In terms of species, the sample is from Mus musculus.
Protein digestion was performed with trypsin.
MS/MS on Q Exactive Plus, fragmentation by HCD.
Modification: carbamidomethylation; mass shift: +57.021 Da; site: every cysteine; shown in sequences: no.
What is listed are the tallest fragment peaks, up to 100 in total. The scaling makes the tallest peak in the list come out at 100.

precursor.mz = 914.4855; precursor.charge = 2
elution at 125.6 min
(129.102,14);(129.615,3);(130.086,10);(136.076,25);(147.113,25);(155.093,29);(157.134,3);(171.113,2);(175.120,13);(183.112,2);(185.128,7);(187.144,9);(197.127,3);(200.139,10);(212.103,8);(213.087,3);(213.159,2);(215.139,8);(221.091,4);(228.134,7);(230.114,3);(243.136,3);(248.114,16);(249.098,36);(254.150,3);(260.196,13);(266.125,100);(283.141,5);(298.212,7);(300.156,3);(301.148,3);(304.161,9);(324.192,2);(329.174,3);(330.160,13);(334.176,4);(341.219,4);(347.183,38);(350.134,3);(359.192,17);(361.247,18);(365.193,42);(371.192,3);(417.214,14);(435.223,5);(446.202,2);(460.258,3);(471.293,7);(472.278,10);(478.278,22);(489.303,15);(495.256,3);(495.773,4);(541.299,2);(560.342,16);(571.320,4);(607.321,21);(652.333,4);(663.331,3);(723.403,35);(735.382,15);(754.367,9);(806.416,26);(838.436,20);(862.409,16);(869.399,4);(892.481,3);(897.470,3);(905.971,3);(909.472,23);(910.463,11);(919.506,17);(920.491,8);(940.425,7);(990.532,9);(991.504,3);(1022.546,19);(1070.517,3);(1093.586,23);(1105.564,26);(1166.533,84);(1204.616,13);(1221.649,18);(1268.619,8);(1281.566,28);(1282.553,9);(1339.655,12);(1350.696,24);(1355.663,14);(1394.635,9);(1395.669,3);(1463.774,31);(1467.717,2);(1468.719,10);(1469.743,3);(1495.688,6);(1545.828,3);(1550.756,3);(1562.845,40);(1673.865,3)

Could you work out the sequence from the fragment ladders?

A neutral mass of 1826.956 Da follows from the precursor at m/z 914.4855 with charge 2+.

The y series goes from the C-terminus, and its starting value is water plus a proton (19.018):
y1 147.113: +128.095 = K
y2 260.196: +113.083 = L/I
y3 361.247: +101.051 = T
y4 489.303: +128.056 = Q
y5 560.342: +71.039 = A
y6 723.403: +163.061 = Y
y7 838.436: +115.033 = D
y8 909.472: +71.036 = A
y9 1022.546: +113.074 = L/I
y10 1093.586: +71.040 = A
y11 1221.649: +128.063 = Q
y12 1350.696: +129.047 = E
y13 1463.774: +113.078 = L/I
y14 1562.845: +99.071 = V
Interval from the last y ion to the full peptide (MH+): 265.12 = a gap that could be H + Q

Starting from a proton (1.007), the b series reads from the N-terminus:
b2 266.125: +265.118 = a gap that could be H + Q
b3 365.193: +99.068 = V
b4 478.278: +113.085 = L/I
b5 607.321: +129.043 = E
b6 735.382: +128.061 = Q
b7 806.416: +71.034 = A
b8 919.506: +113.090 = L/I
b9 990.532: +71.026 = A
b10 1105.564: +115.032 = D
b11 1268.619: +163.055 = Y
b12 1339.655: +71.036 = A
b13 1467.717: +128.062 = Q
Beyond the last b ion, up to the whole peptide (MH+, less water): 342.24 = a gap (residues unknown)

That gives <265.118>VLEQALADYAQTLK; these steps do not settle the rest. L = Leu or Ile.

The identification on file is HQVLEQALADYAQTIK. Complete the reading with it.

HQ weighs 265.117, for the gap of 265.118.
Total: 1826.953 Da calculated, 1826.956 Da from the precursor.

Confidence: 0.99
Identified fragments: 129.102 y1-H2O; 130.086 y1-NH3; 136.076 immonium Y; 147.113 y1; 157.134 internal AL-CO; 185.128 internal AL; 187.144 internal TI-CO; 197.127 internal TI-H2O; 200.139 internal QV-CO; 212.103 internal QT-H2O; 213.159 internal VL; 215.139 internal TI; 228.134 internal QV; 230.114 internal QT; 243.136 internal LE; 248.114 b2-H2O; 249.098 b2-NH3; 260.196 y2; 266.125 b2; 283.141 internal AQT-H2O; 300.156 internal LAD; 301.148 internal AQT; 341.219 internal QVL; 347.183 b3-H2O; 350.134 internal ADY; 361.247 y3; 365.193 b3; 371.192 internal LEQ; 460.258 b8(2+); 471.293 y4-H2O; 472.278 y4-NH3; 478.278 b4; 489.303 y4; 495.773 b9(2+); 560.342 y5; 607.321 b5; 723.403 y6; 735.382 b6; 806.416 b7; 838.436 y7; 905.971 parent-NH3(2+); 909.472 y8; 919.506 b8; 990.532 b9; 1022.546 y9; 1093.586 y10; 1105.564 b10; 1204.616 y11-NH3; 1221.649 y11; 1268.619 b11; 1339.655 b12; 1350.696 y12; 1463.774 y13; 1467.717 b13; 1545.828 y14-NH3; 1550.756 b14-H2O; 1562.845 y14; 1673.865 y15-NH3